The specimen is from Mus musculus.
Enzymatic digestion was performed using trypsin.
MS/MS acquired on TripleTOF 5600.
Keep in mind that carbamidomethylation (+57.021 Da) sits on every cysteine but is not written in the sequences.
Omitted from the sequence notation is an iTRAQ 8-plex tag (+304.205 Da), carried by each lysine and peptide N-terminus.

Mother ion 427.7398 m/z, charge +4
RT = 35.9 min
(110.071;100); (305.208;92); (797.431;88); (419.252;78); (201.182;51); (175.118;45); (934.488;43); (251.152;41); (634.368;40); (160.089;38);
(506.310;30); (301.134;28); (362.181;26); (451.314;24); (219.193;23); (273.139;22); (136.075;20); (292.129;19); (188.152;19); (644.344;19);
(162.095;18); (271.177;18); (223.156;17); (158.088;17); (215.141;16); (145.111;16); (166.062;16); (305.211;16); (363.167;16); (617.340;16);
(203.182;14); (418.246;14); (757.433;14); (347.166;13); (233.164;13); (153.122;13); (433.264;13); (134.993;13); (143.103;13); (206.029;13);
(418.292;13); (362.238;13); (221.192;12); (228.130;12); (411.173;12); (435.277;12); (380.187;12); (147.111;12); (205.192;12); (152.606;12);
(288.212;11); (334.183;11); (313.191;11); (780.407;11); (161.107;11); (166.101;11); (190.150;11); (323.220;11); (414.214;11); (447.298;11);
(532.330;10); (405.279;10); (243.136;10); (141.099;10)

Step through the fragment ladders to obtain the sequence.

The precursor at m/z 427.7398, charge 4+, has a neutral mass of 1706.930 Da.

y ions, from the C-terminus, starting at water plus a proton (19.018):
y1 175.118: +156.100 = R
y3 435.277: +260.159 = tentatively F + L/I, order unknown
y4 506.310: +71.033 = A
y5 634.368: +128.058 = Q
y6 797.431: +163.063 = Y
y7 934.488: +137.057 = H
Step from the last y ion to MH+: 773.45 = an unread stretch

b ions in order from the N-terminus, measured from a proton (1.007):
b1 419.252: +418.245 = N with the terminal +304.21
b2 532.330: +113.078 = L/I

From b 532.330, y 934.488 and the neutral mass: 242.13 = tentatively E + L/I, order unknown

So far the sequence reads NL<gap 242.13>HYQA<gap 260.159>R, with masses in place of the unread parts. Any L could be I.

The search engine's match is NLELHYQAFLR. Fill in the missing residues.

Gap 242.13 -> EL (242.127)
Gap 260.159 -> FL (260.152)
The peptide's calculated mass is 1706.941 Da.

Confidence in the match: 99%
Explained peaks:
- 175.118: y1
- 435.277: y3
- 506.310: y4
- 634.368: y5
- 797.431: y6
- 934.488: y7
- 419.252: b1
- 532.330: b2
- 271.177: y2-NH3
- 418.246: y3-NH3
- 617.340: y5-NH3
- 780.407: y6-NH3
- 644.344: b3-NH3
- 757.433: b4-NH3
- 363.167: YQA internal
- 414.214: LHY internal
- 110.071: imm(H)
- 136.075: imm(Y)
- 305.211: intact tag